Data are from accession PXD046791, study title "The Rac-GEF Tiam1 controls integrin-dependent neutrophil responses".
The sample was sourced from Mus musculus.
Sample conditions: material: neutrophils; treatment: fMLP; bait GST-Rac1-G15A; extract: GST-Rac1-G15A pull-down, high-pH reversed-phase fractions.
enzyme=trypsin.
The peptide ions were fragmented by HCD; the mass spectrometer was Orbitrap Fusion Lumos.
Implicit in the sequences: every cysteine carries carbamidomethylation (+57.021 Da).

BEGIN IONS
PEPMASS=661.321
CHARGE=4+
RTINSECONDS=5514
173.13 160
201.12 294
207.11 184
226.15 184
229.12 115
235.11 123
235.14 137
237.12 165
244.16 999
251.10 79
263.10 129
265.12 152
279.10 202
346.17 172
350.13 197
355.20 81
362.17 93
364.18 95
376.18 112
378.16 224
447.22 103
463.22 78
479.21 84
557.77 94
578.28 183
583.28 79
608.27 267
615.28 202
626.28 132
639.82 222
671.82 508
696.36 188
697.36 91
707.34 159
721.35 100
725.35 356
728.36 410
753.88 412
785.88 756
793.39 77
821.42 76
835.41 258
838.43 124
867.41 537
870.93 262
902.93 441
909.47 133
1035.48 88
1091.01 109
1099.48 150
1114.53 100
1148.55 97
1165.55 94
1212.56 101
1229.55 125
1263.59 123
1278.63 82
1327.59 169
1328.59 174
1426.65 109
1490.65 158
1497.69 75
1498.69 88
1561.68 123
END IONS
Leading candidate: VTYVDFLAYDILDQYRM[+15.9949]FEPK
Match confidence: confident
Alternative assignments: none found
Calculated mass: 2641.2774 Da
Intensity explained: 81%
Backbone bonds with an ion: 12 of 20
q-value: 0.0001
Precursor neutral mass: 2641.255 Da
Labelled peaks: a2 at 173.13, b2 at 201.12, int(AY-CO) at 207.11, y2-H2O at 226.15, int(DI) at 229.12, int(AY) at 235.11, int(TY-CO) at 237.12, y2 at 244.16, int(YD-CO) at 251.10, int(DF) at 263.10, int(TY) at 265.12, int(YD) at 279.10, b3-H2O at 346.17, int(AYD) at 350.13, y3-H2O at 355.20, int(VDF) at 362.17, b3 at 364.18, int(DFL) at 376.18, int(YVD) at 378.16, int(DFLA) at 447.22, int(LAYD) at 463.22, int(TYVD) at 479.21, y8++ at 557.77, b5 at 578.28, y9-CH4SO++ at 583.28, y9++ at 615.28, y10-CH4SO++ at 639.82, y10++ at 671.82, y11-CH4SO++ at 696.36, b6-H2O at 707.34, b6 at 725.35, y11++ at 728.36, y12-CH4SO++ at 753.88, y12++ at 785.88, y13-CH4SO++ at 835.41, b7 at 838.43, y13++ at 867.41, y14-CH4SO++ at 870.93, y14++ at 902.93, b8 at 909.47, y8 at 1114.53, y9-CH4SO at 1165.55, y9 at 1229.55, y20-NH3++ at 1263.59, y10-CH4SO at 1278.63